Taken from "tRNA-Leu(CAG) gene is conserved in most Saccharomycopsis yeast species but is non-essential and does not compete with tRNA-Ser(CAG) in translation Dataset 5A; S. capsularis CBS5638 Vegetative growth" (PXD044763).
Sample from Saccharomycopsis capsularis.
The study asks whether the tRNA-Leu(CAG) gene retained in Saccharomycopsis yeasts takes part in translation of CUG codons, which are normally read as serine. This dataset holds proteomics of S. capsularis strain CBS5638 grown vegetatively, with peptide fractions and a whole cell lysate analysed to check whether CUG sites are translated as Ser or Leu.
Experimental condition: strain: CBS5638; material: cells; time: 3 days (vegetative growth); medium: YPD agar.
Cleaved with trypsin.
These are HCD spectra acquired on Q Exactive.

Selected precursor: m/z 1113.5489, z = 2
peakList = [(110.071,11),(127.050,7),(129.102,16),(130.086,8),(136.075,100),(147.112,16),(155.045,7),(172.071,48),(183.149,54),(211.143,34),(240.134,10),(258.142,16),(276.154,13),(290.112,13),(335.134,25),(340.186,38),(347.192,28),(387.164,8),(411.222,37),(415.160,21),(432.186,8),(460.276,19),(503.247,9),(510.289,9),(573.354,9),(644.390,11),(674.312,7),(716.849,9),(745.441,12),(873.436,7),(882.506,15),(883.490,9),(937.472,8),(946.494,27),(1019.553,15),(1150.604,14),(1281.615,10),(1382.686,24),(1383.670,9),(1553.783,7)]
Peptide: GNYPIEAVTMMHHTALLAEK
Estimated confidence: 0.99
Also possible: none in contention
Mods: none; Share of listed intensity explained: 88%; Bonds covered: 15 of 19; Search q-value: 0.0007; Precursor neutral mass: 2225.083 Da; Residues the ladder does not order: G1-N2, I5-E6, A7-V8, T9-M10
Matched peaks:
H immonium	110.07
y1-H2O	129.10
y1-NH3	130.09
Y immonium	136.08
y1	147.11
b2-NH3	155.05
b2	172.07
int(PI-CO)	183.15
int(PI)	211.14
y2-H2O	258.14
y2	276.15
b3	335.13
int(PIE)	340.19
y3	347.19
int(PIEA)	411.22
b4-NH3	415.16
b4	432.19
y4	460.28
int(YPIE)	503.25
int(PIEAV)	510.29
y5	573.35
y6	644.39
b6	674.31
y7	745.44
y8	882.51
y17-H2O^2	937.47
y17^2	946.49
y9	1019.55
y10	1150.60
y12	1382.69